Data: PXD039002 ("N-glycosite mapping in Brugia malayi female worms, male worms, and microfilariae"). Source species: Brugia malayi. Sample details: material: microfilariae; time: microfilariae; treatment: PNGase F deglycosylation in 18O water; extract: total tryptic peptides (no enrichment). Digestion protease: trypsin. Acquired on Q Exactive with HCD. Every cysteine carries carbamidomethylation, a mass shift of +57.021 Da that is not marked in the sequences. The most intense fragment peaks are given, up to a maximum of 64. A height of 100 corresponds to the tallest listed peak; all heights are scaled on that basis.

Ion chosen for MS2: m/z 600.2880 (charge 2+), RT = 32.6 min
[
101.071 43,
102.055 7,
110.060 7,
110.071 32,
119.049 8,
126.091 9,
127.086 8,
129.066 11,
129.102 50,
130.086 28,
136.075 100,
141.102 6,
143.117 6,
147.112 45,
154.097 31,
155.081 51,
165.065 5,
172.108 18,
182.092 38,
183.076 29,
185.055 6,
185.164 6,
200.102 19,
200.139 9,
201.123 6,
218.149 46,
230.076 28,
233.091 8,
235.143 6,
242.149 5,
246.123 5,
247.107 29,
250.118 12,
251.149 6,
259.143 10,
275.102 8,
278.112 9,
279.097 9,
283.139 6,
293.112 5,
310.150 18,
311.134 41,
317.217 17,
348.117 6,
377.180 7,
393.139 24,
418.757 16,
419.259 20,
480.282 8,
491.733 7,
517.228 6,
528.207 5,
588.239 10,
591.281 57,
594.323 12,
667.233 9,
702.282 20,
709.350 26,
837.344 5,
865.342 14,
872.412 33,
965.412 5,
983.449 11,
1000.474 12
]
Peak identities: 147.112: y1, 218.149: y2, 317.217: y3, 480.282: y4, 594.323: y5, 709.350: y6, 872.412: y7, 1000.474: y8, 200.102: b2, 129.102: y1-18, 130.086: y1-17, 200.139: y2-18, 201.123: y2-17, 983.449: y8-17, 491.733: y8-18^2, 182.092: b2-18, 183.076: b2-17, 310.150: b3-18, 311.134: b3-17, 588.239: b5-18, 702.282: b6-18, 865.342: b7-18, 101.071: a1, 172.108: a2, 591.281: p-18^2, 230.076: DN internal, 250.118: NY-28 internal, 278.112: NY internal, 279.097: YD internal, 377.180: NYV internal, 393.139: YDN internal, 136.075: imm Y
Sequences that fit:
1. QAQYDNYVAK	near certain
Mods: none
Molecular formula: C53H78N14O18
Calculated mass: 1198.5619 Da
Mass error: -0.3 ppm
Matched intensity: 70%
Bond coverage: 8 of 9
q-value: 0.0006
Taxon: Brugia malayi
Observed mass: 1198.561 Da
Stretches of unproven order: Q1-A2